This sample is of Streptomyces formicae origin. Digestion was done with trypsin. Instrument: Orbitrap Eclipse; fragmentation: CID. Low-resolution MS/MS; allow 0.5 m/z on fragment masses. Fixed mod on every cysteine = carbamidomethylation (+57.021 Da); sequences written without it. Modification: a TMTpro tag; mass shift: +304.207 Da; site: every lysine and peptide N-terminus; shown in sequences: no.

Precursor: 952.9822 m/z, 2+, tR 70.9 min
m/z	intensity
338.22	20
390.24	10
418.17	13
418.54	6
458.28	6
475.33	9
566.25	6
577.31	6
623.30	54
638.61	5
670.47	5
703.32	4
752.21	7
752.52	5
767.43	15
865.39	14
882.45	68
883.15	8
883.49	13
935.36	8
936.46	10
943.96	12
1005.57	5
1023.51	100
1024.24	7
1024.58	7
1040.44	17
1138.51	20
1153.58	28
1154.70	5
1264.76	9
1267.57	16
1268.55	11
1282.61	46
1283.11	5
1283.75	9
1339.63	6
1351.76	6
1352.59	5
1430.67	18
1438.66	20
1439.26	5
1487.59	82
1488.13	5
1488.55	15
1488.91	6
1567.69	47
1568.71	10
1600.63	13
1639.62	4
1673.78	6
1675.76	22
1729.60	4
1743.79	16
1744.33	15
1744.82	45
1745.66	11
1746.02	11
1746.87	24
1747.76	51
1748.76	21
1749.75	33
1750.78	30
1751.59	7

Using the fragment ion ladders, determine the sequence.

In neutral form, the 2+ precursor at m/z 952.9822 has a mass of 1903.950 Da.

The y-ion series, read from the C-terminus, with a start of 19.018 (water plus a proton):
y2 338.22: +319.20 = a gap that could be R + Y
y4 566.25: +228.03 = a gap that could be D + L/I, or E + V, or M + P, or N + N
y5 623.30: +57.05 = G
y6 752.21: +128.91 = E
y7 865.39: +113.18 = L/I
y8 936.46: +71.07 = A
y9 1023.51: +87.05 = S
y10 1138.51: +115.00 = D
y11 1267.57: +129.06 = E
y12 1430.67: +163.10 = Y
y13 1487.59: +56.92 = G
From the final y ion to the full peptide (MH+): 417.37 = L/I with the terminal +304.21

b ions read from the N-terminal end; the starting point is a proton (1.007):
b1 418.17: +417.16 = L/I with the terminal +304.21
b2 475.33: +57.16 = G
b4 767.43: +292.10 = a gap that could be E + Y
b5 882.45: +115.02 = D
b7 1040.44: +157.99 = a gap that could be A + S, or G + T
b8 1153.58: +113.14 = L/I
b9 1282.61: +129.03 = E
b10 1339.63: +57.02 = G
b11 1438.66: +99.03 = V
b12 1567.69: +129.03 = E
How far from the last b ion to MH+ minus water? 319.26 = a gap that could be R + Y

That gives LGYEDSALEGVE{319.20}; these steps do not settle the rest. I and L are not distinguished.

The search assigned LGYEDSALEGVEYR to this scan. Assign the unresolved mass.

319.20 Da is YR, whose residues add up to 319.164.
Total: 1903.949 Da calculated, 1903.950 Da from the precursor.

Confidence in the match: 0.99
Peak assignments:
1023.51 y9
1487.59 y13
882.45 b5
623.30 y5
1567.69 b12
1282.61 b9
1153.58 b8
1138.51 y10
1438.66 b11
338.22 y2
1430.67 y12
1040.44 b7
1267.57 y11
767.43 b4
865.39 y7
418.17 b1
943.96 precursor-18^2
1268.55 y11 13C
390.24 a1
936.46 y8
1568.71 b12 13C
475.33 b2
1264.76 b9-18
752.21 y6
566.25 y4
458.28 b2-17
1339.63 b10
1154.70 b8 13C
1005.57 y9-18